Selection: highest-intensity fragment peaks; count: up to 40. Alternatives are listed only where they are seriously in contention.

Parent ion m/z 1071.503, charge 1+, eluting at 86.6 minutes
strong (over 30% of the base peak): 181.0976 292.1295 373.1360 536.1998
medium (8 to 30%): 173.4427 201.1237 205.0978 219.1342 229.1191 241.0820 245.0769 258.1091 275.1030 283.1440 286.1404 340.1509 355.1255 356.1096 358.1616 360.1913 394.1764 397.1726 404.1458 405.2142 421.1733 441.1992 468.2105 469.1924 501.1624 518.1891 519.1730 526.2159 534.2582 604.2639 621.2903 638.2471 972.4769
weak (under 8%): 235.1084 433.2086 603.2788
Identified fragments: 201.1237 y(2)-H2O+, 219.1342 y(2)+, 286.1404 internal-DLG, 292.1295 b(2)+, 340.1509 internal-EDL-H2O, 355.1255 internal-QED-H2O, 358.1616 internal-EDL, 373.1360 internal-QED, 405.2142 y(4)-H2O+, 421.1733 b(3)+, 433.2086 internal-DLGF, 518.1891 b(4)-H2O+, 519.1730 b(4)-NH3+, 536.1998 b(4)+
Best hit: YQEDLGFSL (0.99)
Modified residues: none
Elemental formula: C49H70N10O17
Calculated mass: 1070.4920 Da
Matched intensity: 47%
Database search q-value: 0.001
Protein: U4/U6 small nuclear ribonucleoprotein Prp31 (PRPF31, Q8WWY3)
Position in protein: 388-396
Protein's organism: Homo sapiens
Observed mass: 1070.496 Da

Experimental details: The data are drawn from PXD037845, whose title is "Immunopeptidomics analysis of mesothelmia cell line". The sample derives from Homo sapiens. The workflow contained no protease digestion step. Acquisition was done on Orbitrap Fusion.